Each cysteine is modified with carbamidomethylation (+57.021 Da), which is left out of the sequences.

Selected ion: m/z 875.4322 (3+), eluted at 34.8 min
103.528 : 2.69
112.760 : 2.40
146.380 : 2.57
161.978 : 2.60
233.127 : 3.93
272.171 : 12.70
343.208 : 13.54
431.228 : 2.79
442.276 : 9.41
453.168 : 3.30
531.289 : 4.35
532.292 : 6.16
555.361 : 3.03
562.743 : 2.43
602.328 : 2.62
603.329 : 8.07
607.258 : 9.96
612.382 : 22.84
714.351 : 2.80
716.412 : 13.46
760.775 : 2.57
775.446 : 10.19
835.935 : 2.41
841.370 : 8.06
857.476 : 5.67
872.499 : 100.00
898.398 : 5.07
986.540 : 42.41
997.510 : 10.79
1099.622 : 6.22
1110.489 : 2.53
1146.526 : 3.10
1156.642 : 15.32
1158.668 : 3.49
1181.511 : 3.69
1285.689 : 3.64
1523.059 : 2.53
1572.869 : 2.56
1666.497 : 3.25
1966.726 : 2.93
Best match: SGGPGNHPHGPDASAEGLNPYGLVAPR, very high, 99%
Modified residues: none
Theoretical neutral mass: 2623.2528 Da
Error: +8.4 ppm
Intensity explained: 74%
Organism: Homo sapiens
Observed mass: 2623.275 Da
Order taken from the database: S1-H7, P8-H9, P11-A13, S14-A15, P26-R27
Labelled peaks:
272.17 y2
343.21 y3
431.23 PYGL internal
442.28 y4
453.17 b6-NH3
555.36 y5
607.26 b7
612.38 y6
775.45 y7
841.37 b9
872.50 y8
898.40 b10
986.54 y9
1099.62 y10
1156.64 y11
1181.51 b13
1285.69 y12

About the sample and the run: The sample material stems from Homo sapiens. Sample conditions: clinical group: histologically normal; time: adult; material: platelets; extract: basic reversed-phase peptide fractionation; method: basic reversed-phase fractionation, LTQ Orbitrap Velos; fraction: 10. Fragmentation technique: HCD.